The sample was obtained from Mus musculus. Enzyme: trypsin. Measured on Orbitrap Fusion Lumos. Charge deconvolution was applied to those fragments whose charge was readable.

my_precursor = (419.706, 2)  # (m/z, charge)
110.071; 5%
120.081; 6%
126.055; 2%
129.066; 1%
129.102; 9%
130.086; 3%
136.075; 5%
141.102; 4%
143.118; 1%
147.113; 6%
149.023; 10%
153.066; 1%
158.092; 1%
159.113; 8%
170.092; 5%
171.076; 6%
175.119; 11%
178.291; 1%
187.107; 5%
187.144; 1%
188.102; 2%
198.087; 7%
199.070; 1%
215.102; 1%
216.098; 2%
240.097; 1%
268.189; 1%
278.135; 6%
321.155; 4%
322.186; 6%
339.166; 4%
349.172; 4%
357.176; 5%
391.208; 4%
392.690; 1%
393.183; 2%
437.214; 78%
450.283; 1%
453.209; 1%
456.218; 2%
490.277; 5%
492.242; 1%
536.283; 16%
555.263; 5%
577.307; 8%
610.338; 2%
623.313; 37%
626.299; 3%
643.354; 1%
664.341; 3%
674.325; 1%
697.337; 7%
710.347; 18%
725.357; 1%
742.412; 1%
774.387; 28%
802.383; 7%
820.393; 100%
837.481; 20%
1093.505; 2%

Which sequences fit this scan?
QSSVS(fo)FR 0.90

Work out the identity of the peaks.
immonium F at 120.081; y1-NH3 at 158.092; y1 at 175.119; a2 at 188.102; b2-H2O at 198.087; b2-NH3 at 199.070; b2 at 216.098; y2 at 322.186; y3 at 437.214; y4 at 536.283; y5 at 623.313; y6 at 710.347